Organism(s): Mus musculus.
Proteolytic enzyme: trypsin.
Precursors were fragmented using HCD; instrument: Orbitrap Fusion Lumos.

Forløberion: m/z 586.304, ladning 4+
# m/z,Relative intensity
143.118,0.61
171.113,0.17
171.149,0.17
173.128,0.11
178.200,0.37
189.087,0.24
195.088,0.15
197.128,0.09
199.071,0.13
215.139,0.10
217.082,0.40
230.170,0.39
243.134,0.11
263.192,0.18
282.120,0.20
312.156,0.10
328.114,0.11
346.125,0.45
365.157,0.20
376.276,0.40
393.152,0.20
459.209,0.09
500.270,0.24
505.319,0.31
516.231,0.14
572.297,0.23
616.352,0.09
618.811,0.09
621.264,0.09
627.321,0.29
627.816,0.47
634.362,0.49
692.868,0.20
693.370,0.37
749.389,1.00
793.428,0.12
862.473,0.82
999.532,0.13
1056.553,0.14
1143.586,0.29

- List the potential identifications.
  AVSEEIESILQSGHLDEEK[+229.1629]
Posterior probability: 99%

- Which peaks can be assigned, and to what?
  y4	749.39
y5	862.47
a2	143.12
y3	634.36
y9-NH3 2+	627.82
int SEE	346.13
int SE	217.08
y1	376.28
intact tag	230.17
y2	505.32
y8	1143.59
y9-H2O 2+	627.32
int SE-CO	189.09
y6 2+	500.27
y8 2+	572.30
int SGH	282.12
y10 2+	692.87
b2	171.11
int GH	195.09
b5	516.23
y7	1056.55
y6	999.53
int SE-H2O	199.07
int EI	243.13
int SEE-H2O	328.11
int EI-CO	215.14
int SEEI	459.21
y3-H2O	616.35

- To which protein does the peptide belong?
  Secernin-3 (Scrn3, Q3TMH2), residues 378 to 396.

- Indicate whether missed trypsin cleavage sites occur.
  None present.

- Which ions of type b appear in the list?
  b2 and b5.

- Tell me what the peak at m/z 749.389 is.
  m/z 749.389 is assigned as y4, that is, the last 4 residues (DEEK), charge 1+.